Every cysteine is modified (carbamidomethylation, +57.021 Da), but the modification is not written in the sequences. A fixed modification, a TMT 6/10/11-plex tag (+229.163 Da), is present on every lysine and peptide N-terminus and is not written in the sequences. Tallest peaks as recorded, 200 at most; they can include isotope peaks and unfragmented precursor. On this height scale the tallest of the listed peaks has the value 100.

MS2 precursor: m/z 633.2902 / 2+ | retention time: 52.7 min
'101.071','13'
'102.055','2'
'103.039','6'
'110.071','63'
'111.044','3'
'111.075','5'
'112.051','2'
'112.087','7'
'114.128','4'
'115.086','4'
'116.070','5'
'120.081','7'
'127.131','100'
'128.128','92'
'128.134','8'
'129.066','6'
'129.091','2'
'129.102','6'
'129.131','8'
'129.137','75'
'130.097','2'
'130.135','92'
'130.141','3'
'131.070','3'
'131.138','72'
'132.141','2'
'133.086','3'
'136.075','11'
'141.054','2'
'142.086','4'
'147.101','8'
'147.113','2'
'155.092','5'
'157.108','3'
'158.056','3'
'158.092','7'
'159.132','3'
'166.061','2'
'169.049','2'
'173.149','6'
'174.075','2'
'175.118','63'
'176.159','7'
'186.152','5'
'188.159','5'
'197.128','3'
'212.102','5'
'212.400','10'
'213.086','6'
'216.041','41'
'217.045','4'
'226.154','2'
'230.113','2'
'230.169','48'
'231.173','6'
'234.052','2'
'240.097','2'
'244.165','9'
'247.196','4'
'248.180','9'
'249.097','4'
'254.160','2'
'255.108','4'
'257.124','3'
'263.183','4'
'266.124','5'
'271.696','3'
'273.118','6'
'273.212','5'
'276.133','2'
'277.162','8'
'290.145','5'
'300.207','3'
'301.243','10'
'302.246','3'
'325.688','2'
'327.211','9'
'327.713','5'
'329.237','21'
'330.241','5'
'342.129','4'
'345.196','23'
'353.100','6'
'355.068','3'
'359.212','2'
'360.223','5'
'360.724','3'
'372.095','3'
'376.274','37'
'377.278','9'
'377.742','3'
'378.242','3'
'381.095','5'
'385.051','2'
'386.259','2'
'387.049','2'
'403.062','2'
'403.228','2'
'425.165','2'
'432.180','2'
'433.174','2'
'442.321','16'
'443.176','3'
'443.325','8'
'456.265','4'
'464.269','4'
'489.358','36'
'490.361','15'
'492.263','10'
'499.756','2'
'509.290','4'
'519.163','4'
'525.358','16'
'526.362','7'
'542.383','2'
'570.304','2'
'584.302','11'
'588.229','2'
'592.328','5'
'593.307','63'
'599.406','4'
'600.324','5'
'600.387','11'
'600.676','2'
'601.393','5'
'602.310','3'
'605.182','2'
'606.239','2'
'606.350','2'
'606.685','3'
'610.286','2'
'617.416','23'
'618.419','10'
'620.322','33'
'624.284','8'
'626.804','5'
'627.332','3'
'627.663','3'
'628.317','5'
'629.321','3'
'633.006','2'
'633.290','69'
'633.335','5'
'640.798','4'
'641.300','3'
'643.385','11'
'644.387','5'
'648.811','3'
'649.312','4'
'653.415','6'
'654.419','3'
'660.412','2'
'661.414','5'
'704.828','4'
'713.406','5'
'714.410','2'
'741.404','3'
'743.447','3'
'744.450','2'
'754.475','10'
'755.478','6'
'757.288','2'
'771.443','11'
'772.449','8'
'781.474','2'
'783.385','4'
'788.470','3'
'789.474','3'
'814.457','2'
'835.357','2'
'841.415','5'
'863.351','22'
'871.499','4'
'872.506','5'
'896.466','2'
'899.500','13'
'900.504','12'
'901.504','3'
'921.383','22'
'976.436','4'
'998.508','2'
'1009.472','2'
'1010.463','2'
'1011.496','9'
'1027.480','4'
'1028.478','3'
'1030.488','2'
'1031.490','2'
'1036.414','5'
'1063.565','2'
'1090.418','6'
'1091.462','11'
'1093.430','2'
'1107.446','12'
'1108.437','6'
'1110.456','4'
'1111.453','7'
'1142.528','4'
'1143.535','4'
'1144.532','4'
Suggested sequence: DFQY[Phospho]IDR
Posterior probability: 99%
Modifications: phosphorylation on Y4; Elemental formula: C51[13C]4H82N12[15N]O19P; Monoisotopic mass: 1264.5692 Da; Precursor mass error: -2.7 ppm; Neutral mass: 1264.566 Da; Order taken from the database: none
Fragment assignments: 101.07: imm Q; 112.09: imm R-NH3; 120.08: imm F; 127.13: reporter; 128.13: reporter; 128.13: reporter; 129.13: reporter; 129.14: reporter; 130.14: reporter; 130.14: reporter; 131.14: reporter; 132.14: reporter+i; 136.08: imm Y; 157.11: y1-H2O; 158.09: y1-NH3; 175.12: y1; 216.04: imm Y(ph); 217.05: imm Y(ph)+i; 230.17: tag ion; 231.17: tag ion+i; 273.12: y2-NH3; 290.15: y2; 345.20: b1; 403.23: y3; 464.27: a2; 492.26: b2; 519.16: internal-FQY[Phospho]; 584.30: prec-H3PO4²⁺; 592.33: a3; 602.31: b3-H2O; 620.32: b3; 624.28: prec-H2O²⁺; 633.29: prec²⁺; 757.29: y5-NH3; 835.36: a4; 863.35: b4; 921.38: y6; 976.44: b5; 1091.46: b6

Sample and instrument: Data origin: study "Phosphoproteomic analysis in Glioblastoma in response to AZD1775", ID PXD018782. This sample is of Homo sapiens origin. Recorded for this sample: strain: patient-derived xenograft line GBM12; material: glioblastoma xenograft tumour tissue; health: glioblastoma; method: TMT5plex labelling. Proteins were cut into peptides with trypsin. Fragmentation method: HCD.